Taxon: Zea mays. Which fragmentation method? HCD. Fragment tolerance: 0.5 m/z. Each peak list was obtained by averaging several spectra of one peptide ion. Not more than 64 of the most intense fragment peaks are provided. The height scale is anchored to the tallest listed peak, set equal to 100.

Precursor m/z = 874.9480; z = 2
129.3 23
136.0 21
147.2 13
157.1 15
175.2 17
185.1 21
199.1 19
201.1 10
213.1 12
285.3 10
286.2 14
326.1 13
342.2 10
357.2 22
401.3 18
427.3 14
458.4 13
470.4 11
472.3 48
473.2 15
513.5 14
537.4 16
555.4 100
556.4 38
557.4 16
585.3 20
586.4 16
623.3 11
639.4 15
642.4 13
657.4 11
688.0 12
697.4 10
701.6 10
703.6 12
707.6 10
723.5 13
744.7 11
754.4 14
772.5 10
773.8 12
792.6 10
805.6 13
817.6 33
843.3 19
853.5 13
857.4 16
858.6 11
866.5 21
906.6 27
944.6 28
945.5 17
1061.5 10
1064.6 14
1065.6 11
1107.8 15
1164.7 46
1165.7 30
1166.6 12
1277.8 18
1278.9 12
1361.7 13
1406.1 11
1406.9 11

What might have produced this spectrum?
- DPMGALGYSSSKPPLTK: very strong, 99%

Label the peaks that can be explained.
147.2 y(1); 458.4 y(4); 555.4 y(5); 944.6 y(9); 1107.8 y(10); 1164.7 y(11); 1277.8 y(12); 703.6 y(14)++; 817.6 y(16)++; 213.1 b(2); 401.3 b(4); 472.3 b(5); 585.3 b(6); 642.4 b(7); 537.4 y(5)-H2O; 326.1 b(3)-H2O; 185.1 a(2); 473.2 b(5) M+1; 556.4 y(5) M+1; 945.5 y(9) M+1; 1165.7 y(11) M+1; 1278.9 y(12) M+1